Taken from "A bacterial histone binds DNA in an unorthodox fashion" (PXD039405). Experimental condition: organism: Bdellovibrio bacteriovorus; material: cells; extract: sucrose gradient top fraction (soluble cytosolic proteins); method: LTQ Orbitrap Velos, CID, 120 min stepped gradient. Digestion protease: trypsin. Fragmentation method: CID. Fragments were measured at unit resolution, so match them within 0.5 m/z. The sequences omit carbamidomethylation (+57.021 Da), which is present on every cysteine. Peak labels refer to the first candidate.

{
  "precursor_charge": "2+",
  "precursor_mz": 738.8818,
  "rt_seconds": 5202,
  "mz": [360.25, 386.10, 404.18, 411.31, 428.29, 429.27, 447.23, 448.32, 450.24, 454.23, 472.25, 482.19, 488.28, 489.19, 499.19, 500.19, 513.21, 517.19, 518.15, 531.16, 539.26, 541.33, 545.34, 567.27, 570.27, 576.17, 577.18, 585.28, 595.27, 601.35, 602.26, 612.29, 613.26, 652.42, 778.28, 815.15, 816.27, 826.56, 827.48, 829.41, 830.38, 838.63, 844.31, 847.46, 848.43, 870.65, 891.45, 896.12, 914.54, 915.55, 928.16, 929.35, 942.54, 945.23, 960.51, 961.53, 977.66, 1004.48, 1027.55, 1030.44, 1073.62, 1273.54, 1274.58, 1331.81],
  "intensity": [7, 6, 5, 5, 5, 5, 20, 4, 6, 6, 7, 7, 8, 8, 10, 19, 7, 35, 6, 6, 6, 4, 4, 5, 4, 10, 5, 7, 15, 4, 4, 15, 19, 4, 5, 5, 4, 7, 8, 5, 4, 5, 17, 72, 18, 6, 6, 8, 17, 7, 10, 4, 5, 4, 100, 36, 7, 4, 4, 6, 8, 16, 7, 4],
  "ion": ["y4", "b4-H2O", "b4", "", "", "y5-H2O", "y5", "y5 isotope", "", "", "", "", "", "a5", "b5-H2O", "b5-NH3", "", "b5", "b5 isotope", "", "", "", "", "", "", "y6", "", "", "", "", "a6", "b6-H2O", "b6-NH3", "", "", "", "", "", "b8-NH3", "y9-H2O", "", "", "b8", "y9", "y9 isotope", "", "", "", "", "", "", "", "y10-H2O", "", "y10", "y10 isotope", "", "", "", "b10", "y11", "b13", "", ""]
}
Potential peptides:
#1 SDSNILITGESGVGK | 99%
Modified residues: none
Formula: C61H105N17O25
Protein's organism: Bdellovibrio bacteriovorus
Observed mass: 1475.749 Da
Residues the ladder does not order: S1-N4, I7-T8, G12-V13, G14-K15